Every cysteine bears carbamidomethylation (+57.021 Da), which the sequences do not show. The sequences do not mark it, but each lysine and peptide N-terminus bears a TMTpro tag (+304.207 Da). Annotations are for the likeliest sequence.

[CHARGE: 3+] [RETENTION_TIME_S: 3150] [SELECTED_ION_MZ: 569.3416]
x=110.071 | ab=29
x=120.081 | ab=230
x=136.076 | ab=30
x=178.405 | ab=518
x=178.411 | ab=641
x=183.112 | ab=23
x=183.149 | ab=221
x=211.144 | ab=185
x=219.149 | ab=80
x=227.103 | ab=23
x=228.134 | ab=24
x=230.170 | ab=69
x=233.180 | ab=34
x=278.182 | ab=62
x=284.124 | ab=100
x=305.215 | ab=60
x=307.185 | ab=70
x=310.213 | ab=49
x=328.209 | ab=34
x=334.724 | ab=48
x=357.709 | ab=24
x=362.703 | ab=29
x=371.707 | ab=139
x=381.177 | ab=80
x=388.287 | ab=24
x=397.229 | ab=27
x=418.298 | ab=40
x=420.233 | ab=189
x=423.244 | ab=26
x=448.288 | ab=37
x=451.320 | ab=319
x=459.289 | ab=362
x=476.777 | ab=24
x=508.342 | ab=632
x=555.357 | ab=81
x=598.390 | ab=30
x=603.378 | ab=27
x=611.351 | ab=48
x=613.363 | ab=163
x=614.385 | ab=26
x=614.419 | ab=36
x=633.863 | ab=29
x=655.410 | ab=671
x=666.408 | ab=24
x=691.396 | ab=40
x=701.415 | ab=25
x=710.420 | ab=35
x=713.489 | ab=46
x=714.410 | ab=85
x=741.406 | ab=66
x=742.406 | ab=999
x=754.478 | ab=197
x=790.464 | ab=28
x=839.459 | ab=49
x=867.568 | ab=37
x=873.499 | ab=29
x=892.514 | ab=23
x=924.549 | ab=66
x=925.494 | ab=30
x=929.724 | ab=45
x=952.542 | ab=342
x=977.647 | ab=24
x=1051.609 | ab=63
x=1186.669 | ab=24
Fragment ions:
* 451.320 = y1
* 508.342 = y2
* 655.410 = y3
* 328.209 = y3++
* 754.478 = y4
* 867.568 = y5
* 459.289 = b2
* 613.363 = b4
* 742.406 = b5
* 839.459 = b6
* 952.542 = b7
* 1051.609 = b8
* 714.410 = a5
* 924.549 = a7
* 183.149 = PL-CO internal
* 211.144 = PL internal
* 227.103 = EP internal
* 284.124 = PGE internal
* 310.213 = PLV internal
* 381.177 = PGEP internal
* 120.081 = immonium F
* 305.215 = tag ion
Proposed peptides:
#1 PGPGEPLVFGK: almost certain
Mods: only the fixed ones
Intensity explained: 63%
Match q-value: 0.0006
Taxon: Homo sapiens
Order not shown by the fragments: P1-G2, P3-G4

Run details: Organism(s): Homo sapiens. Sample conditions: strain: HCT116; material: cell lysate; extract: soluble fraction after 48-58 °C heat gradient; multiplexed treatments: water control, O-acetyl-ADP-ribose, ADP-ribose, nicotinamide, NAD, AMP (1 mM each). Enzymatic digestion was performed using trypsin. Data were collected with HCD fragmentation on Orbitrap Fusion Lumos.